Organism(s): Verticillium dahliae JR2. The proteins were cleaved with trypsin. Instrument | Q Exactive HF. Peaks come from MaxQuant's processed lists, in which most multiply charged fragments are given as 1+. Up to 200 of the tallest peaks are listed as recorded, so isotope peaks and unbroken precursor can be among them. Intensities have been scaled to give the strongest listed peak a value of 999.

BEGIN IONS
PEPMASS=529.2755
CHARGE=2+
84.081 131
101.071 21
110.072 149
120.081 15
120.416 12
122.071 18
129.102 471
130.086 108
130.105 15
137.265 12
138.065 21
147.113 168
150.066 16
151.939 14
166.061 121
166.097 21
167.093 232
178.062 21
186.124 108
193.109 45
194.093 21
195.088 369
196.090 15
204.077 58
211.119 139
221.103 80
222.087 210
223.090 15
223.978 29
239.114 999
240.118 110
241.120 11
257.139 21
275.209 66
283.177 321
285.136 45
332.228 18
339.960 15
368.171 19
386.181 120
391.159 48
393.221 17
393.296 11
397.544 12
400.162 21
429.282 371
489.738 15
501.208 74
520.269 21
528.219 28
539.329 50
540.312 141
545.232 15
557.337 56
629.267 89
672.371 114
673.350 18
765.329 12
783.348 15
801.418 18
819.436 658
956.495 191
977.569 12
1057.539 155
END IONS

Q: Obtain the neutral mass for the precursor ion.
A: It comes to 1056.536 Da, via (m/z − 1.00728) × 2.

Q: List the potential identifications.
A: THFDQPGKK
Confidence: confident, 99%

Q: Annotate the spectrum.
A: 84.081 immonium K-NH3, 101.071 immonium Q, 110.072 immonium H, 120.081 immonium F, 129.102 y1-H2O+, 130.086 y1-NH3+, 130.105 y1-H2O+ iso1, 147.113 y1+, 186.124 internal GK, 211.119 a2+, 221.103 b2-H2O+, 239.114 b2+, 240.118 b2+ iso1, 241.120 b2+ iso2, 257.139 internal HF-CO, 275.209 y2+, 283.177 internal PGK, 285.136 internal HF, 332.228 y3+, 368.171 b3-H2O+, 386.181 b3+, 391.159 internal FDQ, 400.162 internal HFD, 429.282 y4+, 501.208 b4+, 520.269 p-H2O++, 528.219 internal HFDQ, 540.312 y5-NH3+, 557.337 y5+, 629.267 b5+, 672.371 y6+, 765.329 b7-H2O+, 783.348 b7+, 801.418 y7-H2O+, 819.436 y7+, 956.495 y8+, 1057.539 p+

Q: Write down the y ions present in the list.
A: y1, y2, y3, y4, y5, y6, y7 and y8.

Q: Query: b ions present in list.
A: b2, b3, b4, b5 and b7.

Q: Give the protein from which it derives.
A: 60S ribosomal protein L13 (BJF96_g9689, A0A2J8E699), residues 24 to 32.

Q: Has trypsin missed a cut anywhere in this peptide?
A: The chain stayed uncut after K8, which makes 1.